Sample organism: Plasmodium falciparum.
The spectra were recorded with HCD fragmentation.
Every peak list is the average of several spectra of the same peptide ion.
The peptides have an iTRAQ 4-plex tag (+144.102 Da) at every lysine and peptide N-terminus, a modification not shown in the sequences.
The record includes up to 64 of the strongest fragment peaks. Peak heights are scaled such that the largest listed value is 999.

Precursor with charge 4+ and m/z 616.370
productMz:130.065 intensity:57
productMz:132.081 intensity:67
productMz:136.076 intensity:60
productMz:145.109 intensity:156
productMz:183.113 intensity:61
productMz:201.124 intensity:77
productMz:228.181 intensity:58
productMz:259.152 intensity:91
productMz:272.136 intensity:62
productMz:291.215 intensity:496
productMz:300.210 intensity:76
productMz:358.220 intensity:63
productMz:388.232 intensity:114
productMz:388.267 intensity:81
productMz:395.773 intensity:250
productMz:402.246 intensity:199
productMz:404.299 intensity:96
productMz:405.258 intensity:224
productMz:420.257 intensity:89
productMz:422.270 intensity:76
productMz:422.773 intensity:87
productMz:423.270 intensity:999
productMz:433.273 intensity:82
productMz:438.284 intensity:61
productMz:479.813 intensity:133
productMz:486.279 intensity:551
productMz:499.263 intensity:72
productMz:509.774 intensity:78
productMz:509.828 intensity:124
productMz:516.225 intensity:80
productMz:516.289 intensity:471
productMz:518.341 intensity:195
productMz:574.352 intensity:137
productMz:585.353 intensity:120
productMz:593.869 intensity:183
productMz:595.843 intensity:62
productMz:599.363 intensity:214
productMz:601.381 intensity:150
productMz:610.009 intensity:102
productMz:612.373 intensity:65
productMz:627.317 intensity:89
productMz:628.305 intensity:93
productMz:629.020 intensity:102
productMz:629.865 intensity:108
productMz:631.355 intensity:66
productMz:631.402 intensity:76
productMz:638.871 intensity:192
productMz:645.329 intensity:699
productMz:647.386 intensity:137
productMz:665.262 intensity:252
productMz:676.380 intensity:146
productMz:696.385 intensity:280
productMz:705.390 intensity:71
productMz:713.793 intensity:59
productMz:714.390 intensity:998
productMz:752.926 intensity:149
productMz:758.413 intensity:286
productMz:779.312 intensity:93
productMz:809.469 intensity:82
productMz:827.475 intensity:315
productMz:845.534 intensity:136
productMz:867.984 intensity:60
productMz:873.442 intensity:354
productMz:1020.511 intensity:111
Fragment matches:
  291.215 y1+
  395.773 y4++
  509.828 y6++
  574.352 y7++
  638.871 y8++
  696.385 y9++
  752.926 y10++
  809.469 y11++
  845.534 b5+
  423.270 b5++
  479.813 b6++
  593.869 b8++
  629.865 y8-H2O++
  300.210 b3-H2O++
  585.353 b8-NH3++
  714.390 b10-NH3++
  145.109 tag ion
First choice: KLSIDLLDEELDNLKK 99%
Modifications: only the fixed ones | Elemental formula: C99[13C]12H192N24[15N]4O33 | Calculated monoisotopic mass: 2461.4491 Da | Share of listed intensity explained: 41% | Cleavages seen: 8 of 15 | Order not fixed by the main ion series: K1-D5, L11-D12, N13-K15